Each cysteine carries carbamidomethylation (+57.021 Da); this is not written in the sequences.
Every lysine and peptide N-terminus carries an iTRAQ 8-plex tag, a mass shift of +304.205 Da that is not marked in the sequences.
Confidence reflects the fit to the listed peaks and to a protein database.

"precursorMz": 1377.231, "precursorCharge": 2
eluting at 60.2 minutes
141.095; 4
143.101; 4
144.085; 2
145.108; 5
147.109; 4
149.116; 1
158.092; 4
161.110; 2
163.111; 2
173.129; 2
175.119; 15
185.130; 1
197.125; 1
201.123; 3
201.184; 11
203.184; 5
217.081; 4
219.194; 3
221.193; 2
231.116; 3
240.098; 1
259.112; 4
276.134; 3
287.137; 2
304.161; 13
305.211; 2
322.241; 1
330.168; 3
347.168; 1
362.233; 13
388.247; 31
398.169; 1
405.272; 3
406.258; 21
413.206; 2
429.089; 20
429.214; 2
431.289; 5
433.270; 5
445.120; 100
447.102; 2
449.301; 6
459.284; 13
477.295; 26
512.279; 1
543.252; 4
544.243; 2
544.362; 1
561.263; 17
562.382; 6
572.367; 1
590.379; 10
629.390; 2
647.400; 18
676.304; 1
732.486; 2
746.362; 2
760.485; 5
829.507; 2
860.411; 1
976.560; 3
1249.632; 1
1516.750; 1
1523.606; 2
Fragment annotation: 175.12 y1, 304.16 y2, 561.26 y4, 860.41 y7, 406.26 b1, 477.30 b2, 590.38 b3, 647.40 b4, 760.49 b5, 976.56 b7, 158.09 y1-NH3, 287.14 y2-NH3, 543.25 y4-H2O, 544.24 y4-NH3, 459.28 b2-H2O, 572.37 b3-H2O, 629.39 b4-H2O, 829.51 b6-H2O, 449.30 a2, 562.38 a3, 732.49 a5, 330.17 int ISE, 347.17 int FQA, 305.21 intact tag
Suggested sequence: TALGISELTVTDLFQAIDQEER
Estimated confidence: confident
Competing matches: none found
Chemical formula: C113[13C]7H197N30[15N]O42
Theoretical neutral mass: 2752.4438 Da
Explained intensity: 40%
Bond coverage: 10 of 21
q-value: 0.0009
Observed mass: 2752.447 Da

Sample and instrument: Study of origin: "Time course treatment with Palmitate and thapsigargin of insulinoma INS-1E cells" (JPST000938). The sample was taken from Rattus rattus. Conditions of this sample: material: INS-1E insulinoma cells; strain: INS-1E. The enzyme used for digestion was trypsin. Fragmentation was carried out by HCD, with LTQ Orbitrap Velos as the instrument.